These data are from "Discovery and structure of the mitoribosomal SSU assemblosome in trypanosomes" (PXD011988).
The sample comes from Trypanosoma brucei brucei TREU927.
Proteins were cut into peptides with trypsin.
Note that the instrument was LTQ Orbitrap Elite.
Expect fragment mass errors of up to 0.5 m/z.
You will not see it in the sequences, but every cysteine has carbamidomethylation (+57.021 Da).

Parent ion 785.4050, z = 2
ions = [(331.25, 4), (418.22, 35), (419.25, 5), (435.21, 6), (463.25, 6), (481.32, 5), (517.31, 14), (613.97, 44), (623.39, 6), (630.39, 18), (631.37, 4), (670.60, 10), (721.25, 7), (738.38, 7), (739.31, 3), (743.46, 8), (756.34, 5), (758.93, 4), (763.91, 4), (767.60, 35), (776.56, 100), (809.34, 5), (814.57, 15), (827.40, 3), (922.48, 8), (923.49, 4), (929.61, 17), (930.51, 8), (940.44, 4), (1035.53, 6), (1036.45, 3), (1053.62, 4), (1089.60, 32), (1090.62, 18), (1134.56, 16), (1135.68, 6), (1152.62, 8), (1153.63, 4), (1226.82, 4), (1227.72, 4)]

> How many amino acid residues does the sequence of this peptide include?
14 residues long.

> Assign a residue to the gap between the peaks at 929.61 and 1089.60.
Difference 159.99, in line with cysteine (C) with carbamidomethylation (residue mass 160.03).

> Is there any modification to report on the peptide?
The answer is no.

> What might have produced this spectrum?
ETLHCDALLVSVGR - 99%

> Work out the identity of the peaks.
331.25: y3, 418.22: y4, 517.31: y5, 630.39: y6, 743.46: y7, 814.57: y8, 929.61: y9, 1089.60: y10, 613.97: y11(2+), 670.60: y12(2+), 481.32: b4, 756.34: b6, 827.40: b7, 940.44: b8, 1053.62: b9, 1152.62: b10, 463.25: b4-18, 623.39: b5-18, 738.38: b6-18, 809.34: b7-18, 922.48: b8-18, 1035.53: b9-18, 1134.56: b10-18, 776.56: parent-18(2+), 419.25: y4 iso1, 631.37: y6 iso1, 923.49: b8-18 iso1, 930.51: y9 iso1, 1036.45: b9-18 iso1, 1090.62: y10 iso1, 1135.68: b10-18 iso1, 1153.63: b10 iso1

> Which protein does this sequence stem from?
Dihydrolipoyl dehydrogenase (Q04933), residues 272 to 285.

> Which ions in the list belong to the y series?
y3, y4, y5, y6, y7, y8, y9, y10, y11 and y12.

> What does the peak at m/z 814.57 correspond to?
m/z 814.57 is labelled y8, which refers to the last 8 residues (ALLVSVGR), charge 1+.

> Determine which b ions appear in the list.
b4, b6, b7, b8, b9 and b10.